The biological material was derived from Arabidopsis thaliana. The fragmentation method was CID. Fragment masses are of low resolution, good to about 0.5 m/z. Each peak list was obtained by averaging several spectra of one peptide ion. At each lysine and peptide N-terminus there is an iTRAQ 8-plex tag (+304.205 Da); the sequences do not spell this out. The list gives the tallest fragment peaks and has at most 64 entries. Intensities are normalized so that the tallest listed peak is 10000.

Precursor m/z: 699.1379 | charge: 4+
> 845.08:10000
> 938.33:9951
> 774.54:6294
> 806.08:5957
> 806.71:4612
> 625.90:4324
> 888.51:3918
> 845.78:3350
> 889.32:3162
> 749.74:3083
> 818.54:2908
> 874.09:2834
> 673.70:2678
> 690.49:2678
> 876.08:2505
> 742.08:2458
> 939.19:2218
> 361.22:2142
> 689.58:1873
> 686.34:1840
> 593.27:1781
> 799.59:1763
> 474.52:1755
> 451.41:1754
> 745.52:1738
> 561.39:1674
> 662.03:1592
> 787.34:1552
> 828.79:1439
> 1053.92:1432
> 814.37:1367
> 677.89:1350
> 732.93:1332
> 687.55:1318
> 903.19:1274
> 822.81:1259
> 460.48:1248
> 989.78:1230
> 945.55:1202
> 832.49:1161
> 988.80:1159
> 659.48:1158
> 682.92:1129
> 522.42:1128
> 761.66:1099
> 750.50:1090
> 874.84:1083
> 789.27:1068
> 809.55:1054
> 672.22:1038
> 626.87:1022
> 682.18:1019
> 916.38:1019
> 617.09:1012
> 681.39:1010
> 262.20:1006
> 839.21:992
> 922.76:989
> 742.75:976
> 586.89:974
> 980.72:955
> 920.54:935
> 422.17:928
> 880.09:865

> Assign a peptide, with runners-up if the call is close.
GTSSILSEVFLHSLVTEQSLVSR
Chance of being right: 0.99
Next best: nothing close

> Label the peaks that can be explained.
m/z 938.33: b15++
m/z 888.51: b14++
m/z 818.54: y7
m/z 361.22: y3
m/z 689.58: y6
m/z 474.52: y4
m/z 561.39: y5
m/z 460.48: y8++
m/z 988.80: b16++
m/z 522.42: a3
m/z 262.20: y2
m/z 922.76: y16++ or a7

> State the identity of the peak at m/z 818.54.
The ion observed at m/z 818.54 is y7. It represents the last 7 residues (EQSLVSR), charge 1+.

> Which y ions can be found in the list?
y2, y3, y4, y5, y6, y7 and y8.